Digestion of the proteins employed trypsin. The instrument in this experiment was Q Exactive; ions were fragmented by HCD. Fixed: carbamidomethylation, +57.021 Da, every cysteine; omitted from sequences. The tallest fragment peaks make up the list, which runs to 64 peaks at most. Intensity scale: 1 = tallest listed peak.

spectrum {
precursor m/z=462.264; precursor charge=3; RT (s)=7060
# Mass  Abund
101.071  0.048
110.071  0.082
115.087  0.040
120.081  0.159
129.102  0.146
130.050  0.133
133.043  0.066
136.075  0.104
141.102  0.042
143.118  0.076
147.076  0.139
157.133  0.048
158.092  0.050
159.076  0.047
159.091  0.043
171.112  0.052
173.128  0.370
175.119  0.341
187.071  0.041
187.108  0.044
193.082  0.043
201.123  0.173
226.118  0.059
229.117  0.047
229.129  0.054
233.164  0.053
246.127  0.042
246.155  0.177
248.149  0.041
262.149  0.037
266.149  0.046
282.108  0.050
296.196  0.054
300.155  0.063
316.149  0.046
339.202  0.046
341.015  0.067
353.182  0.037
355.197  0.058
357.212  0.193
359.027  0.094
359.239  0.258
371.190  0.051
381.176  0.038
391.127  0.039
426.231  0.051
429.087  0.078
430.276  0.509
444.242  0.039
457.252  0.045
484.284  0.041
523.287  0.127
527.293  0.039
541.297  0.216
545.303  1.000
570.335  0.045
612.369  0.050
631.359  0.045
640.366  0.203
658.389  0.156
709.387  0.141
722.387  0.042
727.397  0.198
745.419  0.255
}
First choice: KLDPSVSLDAIAR
Confidence in the match: firm, 99%
Alternative assignments: none
Modifications: none
Chemical formula: C60H105N17O20
Calculated monoisotopic mass: 1383.7722 Da
Backbone bonds with an ion: 9 of 12
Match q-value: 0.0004
Residues whose order the peaks leave open: K1-D3, P4-S5
Fragment annotation:
  175.12 y1
  246.16 y2
  359.24 y3
  430.28 y4
  545.30 y5
  658.39 y6
  745.42 y7
  357.21 b3
  541.30 b5
  640.37 b6
  727.40 b7
  158.09 y1-NH3
  229.13 y2-NH3
  527.29 y5-H2O
  339.20 b3-H2O
  523.29 b5-H2O
  262.15 b5-H2O++
  709.39 b7-H2O
  355.20 b7-H2O++
  612.37 a6
  159.08 int DA-CO
  173.13 int SL-CO
  187.07 int DA
  187.11 int SV
  201.12 int SL
  229.12 int LD
  300.16 int LDA
  316.15 int SLD
  371.19 int PSVS